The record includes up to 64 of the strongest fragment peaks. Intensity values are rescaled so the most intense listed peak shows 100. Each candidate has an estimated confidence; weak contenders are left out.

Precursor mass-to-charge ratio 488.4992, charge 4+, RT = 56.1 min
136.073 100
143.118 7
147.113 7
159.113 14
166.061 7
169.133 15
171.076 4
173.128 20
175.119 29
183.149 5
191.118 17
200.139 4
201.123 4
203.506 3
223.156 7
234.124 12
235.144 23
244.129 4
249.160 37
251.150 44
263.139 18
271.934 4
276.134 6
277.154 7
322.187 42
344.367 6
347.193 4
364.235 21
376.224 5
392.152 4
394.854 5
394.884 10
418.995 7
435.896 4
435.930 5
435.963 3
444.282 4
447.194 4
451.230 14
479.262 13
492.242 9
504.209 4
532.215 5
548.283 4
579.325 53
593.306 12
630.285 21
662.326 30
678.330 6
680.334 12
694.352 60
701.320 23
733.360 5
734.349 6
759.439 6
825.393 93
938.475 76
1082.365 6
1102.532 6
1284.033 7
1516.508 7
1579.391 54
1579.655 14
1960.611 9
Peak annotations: 175.119: y1 | 223.156: a2 | 235.144: int VY-CO | 244.129: int DK | 249.160: int YL-CO | 251.150: b2 | 263.139: int VY | 277.154: int YL | 322.187: y2 | 364.235: b3 | 376.224: int VYL | 451.230: y3 | 479.262: b4 | 504.209: int MDKE | 579.325: y4 | 593.306: b5 | 662.326: b6-H2O | 680.334: b6 | 694.352: y5 | 733.360: b7-H2O | 734.349: b7-NH3 | 825.393: y6 | 938.475: y7
Sequences that fit:
- LHLDNSAVYLMDKEFR - high
Chemical formula: C87H135N23O26S | Calculated mass: 1949.9669 Da | Mass error: +0.4 ppm | Bond coverage: 12 of 15 | Measured neutral mass: 1949.968 Da

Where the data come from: Material from Schistosoma mansoni was analysed. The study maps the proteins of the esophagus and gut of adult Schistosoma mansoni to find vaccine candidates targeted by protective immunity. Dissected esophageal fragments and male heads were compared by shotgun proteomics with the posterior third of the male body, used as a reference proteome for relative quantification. Digested with trypsin.